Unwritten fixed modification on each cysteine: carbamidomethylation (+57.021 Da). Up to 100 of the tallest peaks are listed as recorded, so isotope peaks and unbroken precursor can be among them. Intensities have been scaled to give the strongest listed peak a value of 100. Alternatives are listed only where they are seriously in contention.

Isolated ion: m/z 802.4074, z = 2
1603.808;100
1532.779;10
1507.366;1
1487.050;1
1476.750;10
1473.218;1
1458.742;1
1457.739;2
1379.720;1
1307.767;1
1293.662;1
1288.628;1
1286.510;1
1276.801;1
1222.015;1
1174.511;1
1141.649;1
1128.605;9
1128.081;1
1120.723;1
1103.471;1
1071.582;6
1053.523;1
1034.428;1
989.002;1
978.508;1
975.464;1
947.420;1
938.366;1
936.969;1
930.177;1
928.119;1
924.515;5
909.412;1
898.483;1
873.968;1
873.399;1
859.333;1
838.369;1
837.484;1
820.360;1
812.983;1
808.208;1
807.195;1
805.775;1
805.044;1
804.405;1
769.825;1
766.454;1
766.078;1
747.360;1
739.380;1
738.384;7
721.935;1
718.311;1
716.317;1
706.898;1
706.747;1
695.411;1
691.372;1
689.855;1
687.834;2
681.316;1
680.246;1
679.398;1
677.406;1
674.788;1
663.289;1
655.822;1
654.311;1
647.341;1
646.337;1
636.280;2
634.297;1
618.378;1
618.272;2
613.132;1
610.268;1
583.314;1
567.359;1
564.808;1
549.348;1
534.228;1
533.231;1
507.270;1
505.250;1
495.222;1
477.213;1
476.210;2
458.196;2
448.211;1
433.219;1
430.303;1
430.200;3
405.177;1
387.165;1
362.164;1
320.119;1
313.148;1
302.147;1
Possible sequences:
1) AGPSYGFSAAQHLGLK: secure
Calculated monoisotopic mass: 1602.8154 Da
Precursor mass error: -9.5 ppm
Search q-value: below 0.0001
Precursor neutral mass: 1602.800 Da
Assignments:
mz,ion
313.148,b4
430.303,y4
458.196,b5-H2O
476.210,b5
477.213,b5 M+1
533.231,b6
564.808,y11²⁺
567.359,y5
646.337,y12²⁺
689.855,y13²⁺
695.411,y6
738.384,y14²⁺
766.454,y7
820.360,b9-H2O
837.484,y8
838.369,b9
909.412,b10
924.515,y9
1071.582,y10
1128.605,y11
1174.511,b12
1457.739,y14-H2O
1458.742,y14-H2O M+1
1532.779,y15
1603.808,prec

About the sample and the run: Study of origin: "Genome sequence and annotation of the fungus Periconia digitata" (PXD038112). The sample analysed here came from Periconia digitata. Sample conditions: strain: Y3 (CNCM I-4278); material: mycelium. The protein sample was treated with trypsin for digestion. The instrument in this experiment was timsTOF Pro.